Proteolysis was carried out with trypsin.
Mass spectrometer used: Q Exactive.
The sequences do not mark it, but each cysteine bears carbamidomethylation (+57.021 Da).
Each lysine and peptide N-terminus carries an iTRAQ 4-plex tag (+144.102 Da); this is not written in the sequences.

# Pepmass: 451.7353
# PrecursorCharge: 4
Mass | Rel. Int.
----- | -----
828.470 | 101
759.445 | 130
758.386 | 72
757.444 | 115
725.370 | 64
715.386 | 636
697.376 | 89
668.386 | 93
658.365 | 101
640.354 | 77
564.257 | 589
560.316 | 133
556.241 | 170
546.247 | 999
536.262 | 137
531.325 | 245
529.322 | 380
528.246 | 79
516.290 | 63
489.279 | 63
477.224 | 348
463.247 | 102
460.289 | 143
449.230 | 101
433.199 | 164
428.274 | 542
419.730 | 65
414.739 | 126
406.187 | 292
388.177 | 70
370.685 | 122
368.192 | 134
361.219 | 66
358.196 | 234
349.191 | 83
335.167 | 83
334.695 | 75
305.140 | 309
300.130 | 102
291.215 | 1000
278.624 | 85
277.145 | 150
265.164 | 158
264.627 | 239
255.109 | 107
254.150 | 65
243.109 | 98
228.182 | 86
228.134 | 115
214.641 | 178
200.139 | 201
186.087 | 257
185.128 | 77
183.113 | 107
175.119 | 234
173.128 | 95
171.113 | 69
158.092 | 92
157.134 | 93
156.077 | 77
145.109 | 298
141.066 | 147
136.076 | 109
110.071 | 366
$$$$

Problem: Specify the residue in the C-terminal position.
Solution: Lysine, K.

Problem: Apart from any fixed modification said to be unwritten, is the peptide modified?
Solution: The answer is no.

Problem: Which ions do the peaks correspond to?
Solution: 110.071 = immonium H, 145.109 = intact tag, 158.092 = internal-AN-CO, 171.113 = internal-LG, 186.087 = internal-AN, 200.139 = internal-NL-CO, 214.641 = y_2^2, 228.134 = internal-NL, 243.109 = internal-GAN, 265.164 = y_3^2, 277.145 = a_1, 291.215 = y_1, 300.130 = internal-GGAN, 305.140 = b_1, 349.191 = y_5-H2O^2, 358.196 = y_5^2, 388.177 = b_2-H2O, 406.187 = b_2, 414.739 = y_6^2, 428.274 = y_2, 449.230 = a_3, 463.247 = y_7-NH3^2, 477.224 = b_3, 529.322 = y_3, 536.262 = a_4, 546.247 = b_4-H2O, 564.257 = b_4, 640.354 = y_4-H2O, 658.365 = y_4, 697.376 = y_5-H2O, 715.386 = y_5, 828.470 = y_6

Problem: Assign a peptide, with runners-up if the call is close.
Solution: CTASLGGANLGETHK - 99%

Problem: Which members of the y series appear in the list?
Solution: y1, y2, y3, y4, y5 and y6.

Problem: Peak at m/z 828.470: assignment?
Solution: The signal at m/z 828.470 is annotated y_6: the last 6 residues (LGETHK), charge 1+.

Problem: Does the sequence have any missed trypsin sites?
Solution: Zero missed sites.